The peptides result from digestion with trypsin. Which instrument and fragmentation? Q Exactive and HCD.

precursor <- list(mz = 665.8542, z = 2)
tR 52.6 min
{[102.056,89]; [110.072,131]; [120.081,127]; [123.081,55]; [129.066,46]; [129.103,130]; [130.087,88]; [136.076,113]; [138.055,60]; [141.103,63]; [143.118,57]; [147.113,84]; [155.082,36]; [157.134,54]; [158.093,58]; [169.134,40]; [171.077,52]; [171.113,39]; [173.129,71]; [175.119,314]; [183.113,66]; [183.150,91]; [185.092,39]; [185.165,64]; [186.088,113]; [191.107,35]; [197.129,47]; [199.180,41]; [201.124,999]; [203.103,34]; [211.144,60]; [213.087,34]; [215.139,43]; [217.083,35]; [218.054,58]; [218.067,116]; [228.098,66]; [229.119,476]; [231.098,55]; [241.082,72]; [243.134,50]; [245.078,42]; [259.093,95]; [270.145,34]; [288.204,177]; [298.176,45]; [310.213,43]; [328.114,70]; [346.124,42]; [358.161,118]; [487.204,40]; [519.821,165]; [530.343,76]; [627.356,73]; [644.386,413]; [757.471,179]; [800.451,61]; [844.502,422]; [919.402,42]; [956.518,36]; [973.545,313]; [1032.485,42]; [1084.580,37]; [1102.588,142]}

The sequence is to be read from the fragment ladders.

Given a precursor m/z of 665.8542 and a charge of 2+, the neutral mass equals 1329.694 Da.

The y series goes from the C-terminus, and its starting value is water plus a proton (19.018):
y1 175.119: +156.101 = R
y2 288.204: +113.085 = L/I
y ion 530.343: +242.139 = a gap (could be E + L/I, or K + N, in either order)
y ion 644.386: +114.043 = N
y ion 757.471: +113.085 = L/I
y ion 844.502: +87.031 = S
y ion 973.545: +129.043 = E
y ion 1102.588: +129.043 = E
Taking the last y ion from MH+ leaves 228.11 = a gap (could be D + L/I, or E + V, or M + P, in either order)

The b series is read from the N-terminus and starts from a proton (1.007):
b2 229.119: +228.112 = a gap (could be D + L/I, or E + V, or M + P, in either order)
b3 358.161: +129.042 = E
b4 487.204: +129.043 = E

Sequence with mass gaps: {228.112}EESLN{242.139}LR. L is written for L/I.

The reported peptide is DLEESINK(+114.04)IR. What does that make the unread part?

228.112 Da is DL, whose residues add up to 228.111.
242.139 Da is K(+114.04), whose residues add up to 242.138.
Total: 1329.689 Da calculated, 1329.694 Da from the precursor.

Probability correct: 0.99
Marked peaks:
Imm-E	102.056
y1-NH3	158.093
y1	175.119
a2	201.124
LE-CO internal	215.139
ES internal	217.083
b2	229.119
EE-CO internal	231.098
EE-H2O internal	241.082
LE internal	243.134
EE internal	259.093
y2	288.204
EES-H2O internal	328.114
EES internal	346.124
b3	358.161
b4	487.204
y3	530.343
y4-NH3	627.356
y4	644.386
y5	757.471
y6	844.502
y7-NH3	956.518
y7	973.545
y8-H2O	1084.580
y8	1102.588